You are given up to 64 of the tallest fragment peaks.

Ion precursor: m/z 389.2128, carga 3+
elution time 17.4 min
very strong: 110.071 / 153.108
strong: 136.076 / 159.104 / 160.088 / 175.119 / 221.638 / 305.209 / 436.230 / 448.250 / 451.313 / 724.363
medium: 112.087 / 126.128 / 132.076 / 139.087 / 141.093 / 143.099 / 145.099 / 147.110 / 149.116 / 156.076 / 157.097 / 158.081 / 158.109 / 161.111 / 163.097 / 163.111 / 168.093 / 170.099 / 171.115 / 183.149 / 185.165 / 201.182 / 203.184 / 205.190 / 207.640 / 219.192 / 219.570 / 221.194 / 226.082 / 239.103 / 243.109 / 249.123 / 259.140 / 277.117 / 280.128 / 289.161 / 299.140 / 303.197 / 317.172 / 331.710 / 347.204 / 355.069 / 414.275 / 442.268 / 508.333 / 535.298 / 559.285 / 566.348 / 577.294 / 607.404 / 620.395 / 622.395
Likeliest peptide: [+304.2054]-HFETATR
Match confidence: 0.98
Molecular formula: C44[13C]7H80N15[15N]O15; Explained intensity: 29%; Bond coverage: 5 of 6; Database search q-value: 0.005; Peptide ends: one end was not made by the enzyme; Order not shown by the fragments: A5-T6
Annotated peaks: H immonium at 110.071 | b1++ at 221.638 | y1+ at 175.119 | y4+ at 448.250 | y6+ at 724.363 | b1+ at 442.268 | y5+ at 577.294 | a1+ at 414.275 | y2-NH3+ at 259.140 | R-NH3 immonium at 112.087 | y5-H2O+ at 559.285 | y3+ at 347.204

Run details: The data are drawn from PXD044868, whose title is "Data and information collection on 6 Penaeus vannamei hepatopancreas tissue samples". Species of origin: Penaeus vannamei. Sample details: material: hepatopancreas; treatment: white spot syndrome virus infection; time: 12 h post infection. Digest: trypsin. Tandem mass spectra were obtained on Q Exactive HF.